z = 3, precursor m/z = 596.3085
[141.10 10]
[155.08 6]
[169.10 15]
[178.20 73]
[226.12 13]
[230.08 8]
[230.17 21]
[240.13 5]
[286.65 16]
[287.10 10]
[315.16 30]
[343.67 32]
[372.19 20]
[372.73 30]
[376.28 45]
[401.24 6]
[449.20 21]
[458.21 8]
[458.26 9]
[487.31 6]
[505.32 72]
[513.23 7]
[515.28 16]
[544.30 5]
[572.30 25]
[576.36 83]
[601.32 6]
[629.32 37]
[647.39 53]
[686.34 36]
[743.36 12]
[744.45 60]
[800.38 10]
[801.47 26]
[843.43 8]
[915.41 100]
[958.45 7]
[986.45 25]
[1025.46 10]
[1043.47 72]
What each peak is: 141.10 PA-CO internal, 155.08 GP internal, 169.10 PA internal, 226.12 AGP internal, 230.08 GGD internal, 230.17 cleaved tag, 240.13 PAA internal, 287.10 GGGD internal, 372.73 y5++, 376.28 y1+, 401.24 b3+, 458.26 b4+, 487.31 y2-H2O+, 505.32 y2+, 515.28 b5+, 544.30 a6+, 572.30 b6+, 576.36 y3+, 601.32 a7+, 629.32 b7+, 647.39 y4+, 686.34 b8+, 743.36 b9+, 744.45 y5+, 800.38 b10+, 801.47 y6+, 915.41 b11+, 958.45 a12+, 986.45 b12+, 1025.46 b13-H2O+, 1043.47 b13+
Sequence: [TMT6plex]-GGGGGGGGGGDAGPAAEK[TMT6plex]
How sure: 0.99
PTMs: a TMT 6/10/11-plex tag on the N-terminus and a TMT 6/10/11-plex tag on K18; Chemical formula: C67[13C]8H121N21[15N]2O27; Precursor error: +1.4 ppm; Intensity explained: 80%; Bonds covered: 15 of 17; From protein: Alpha-1,2-mannosyltransferase ALG9 (Alg9, Q8VDI9); Protein's organism: Mus musculus; Order taken from the database: G1-G3

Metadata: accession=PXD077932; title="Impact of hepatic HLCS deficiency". The sample is from Mus musculus. The sample: run type: fraction series; material: liver; genotype: Hlcs floxed; time: 24 h fasted; tmt mix: eGFP-injected control and iCre-injected Hlcs liver knockout; fraction: 12. The peptides result from digestion with trypsin. Setup: Orbitrap Fusion Lumos, HCD.